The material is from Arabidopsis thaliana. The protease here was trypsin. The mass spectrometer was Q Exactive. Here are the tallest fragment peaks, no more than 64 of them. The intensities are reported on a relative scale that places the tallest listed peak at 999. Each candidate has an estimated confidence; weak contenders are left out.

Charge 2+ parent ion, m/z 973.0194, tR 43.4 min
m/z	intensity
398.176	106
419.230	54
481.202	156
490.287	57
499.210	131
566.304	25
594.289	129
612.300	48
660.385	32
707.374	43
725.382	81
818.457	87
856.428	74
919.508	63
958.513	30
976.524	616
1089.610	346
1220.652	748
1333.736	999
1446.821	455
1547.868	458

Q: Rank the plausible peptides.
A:
1. DPNATIIMLGTGTGIAPFR (99%)

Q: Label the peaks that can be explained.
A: [(481.20, "b5-H2O"), (594.29, "b6-H2O"), (612.30, "b6"), (660.39, "y6"), (707.37, "b7-H2O"), (725.38, "b7"), (818.46, "y8"), (856.43, "b8"), (919.51, "y9"), (958.51, "y10-H2O"), (976.52, "y10"), (1089.61, "y11"), (1220.65, "y12"), (1333.74, "y13"), (1446.82, "y14"), (1547.87, "y15")]

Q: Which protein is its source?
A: Ferredoxin--NADP reductase, leaf isozyme 1, chloroplastic (LFNR1, Q9FKW6), residues 206 to 224; the same sequence is also encoded elsewhere (other genes: 4).